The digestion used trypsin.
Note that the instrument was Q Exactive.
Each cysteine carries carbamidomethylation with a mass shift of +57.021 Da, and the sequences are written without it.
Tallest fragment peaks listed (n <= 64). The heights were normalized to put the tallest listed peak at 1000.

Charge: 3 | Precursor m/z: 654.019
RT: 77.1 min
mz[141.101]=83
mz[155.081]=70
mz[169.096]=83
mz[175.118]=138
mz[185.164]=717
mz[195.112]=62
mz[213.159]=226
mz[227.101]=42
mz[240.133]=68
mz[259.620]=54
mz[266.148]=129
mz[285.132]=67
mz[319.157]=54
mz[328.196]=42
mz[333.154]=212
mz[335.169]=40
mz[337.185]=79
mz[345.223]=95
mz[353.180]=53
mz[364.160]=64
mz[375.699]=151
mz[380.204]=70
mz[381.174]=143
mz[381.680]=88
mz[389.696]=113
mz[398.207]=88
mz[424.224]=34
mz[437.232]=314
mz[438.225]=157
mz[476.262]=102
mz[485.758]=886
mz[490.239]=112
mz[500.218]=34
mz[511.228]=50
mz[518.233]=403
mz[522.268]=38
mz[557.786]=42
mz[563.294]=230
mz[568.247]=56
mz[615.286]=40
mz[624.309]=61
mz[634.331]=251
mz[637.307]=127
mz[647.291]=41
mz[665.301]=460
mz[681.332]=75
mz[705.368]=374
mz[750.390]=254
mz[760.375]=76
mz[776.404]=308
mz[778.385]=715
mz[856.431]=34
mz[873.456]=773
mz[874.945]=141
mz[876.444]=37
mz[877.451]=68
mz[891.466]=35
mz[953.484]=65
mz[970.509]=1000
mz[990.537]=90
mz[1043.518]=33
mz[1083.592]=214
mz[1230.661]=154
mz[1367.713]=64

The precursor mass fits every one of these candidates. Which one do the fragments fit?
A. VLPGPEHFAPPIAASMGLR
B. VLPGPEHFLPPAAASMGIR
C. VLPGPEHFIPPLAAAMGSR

B: VLPGPEHFLPPAAASMGIR. Matches among the b and y ions: 11 for A, 17 for B and 12 for C.

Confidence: 0.99
Ions assigned:
int. PA-CO	141.101
int. PG	155.081
int. PA	169.096
y1+	175.118
a2+	185.164
int. PP	195.112
b2+	213.159
int. PE	227.101
int. PAA	240.133
int. PPA	266.148
int. HF	285.132
y3-NH3+	328.196
int. PPAA	337.185
y3+	345.223
int. PEH	364.160
int. PGPE	381.174
y9++	437.232
y4+	476.262
y10++	485.758
int. PEHF	511.228
int. PGPEH	518.233
y5+	563.294
int. PEHFL	624.309
y6+	634.331
int. PGPEHF	665.301
y7+	705.368
y8+	776.404
y9-NH3+	856.431
y9+	873.456
b8+	877.451
y10-NH3+	953.484
y10+	970.509
b9+	990.537
y11+	1083.592
y12+	1230.661
y13+	1367.713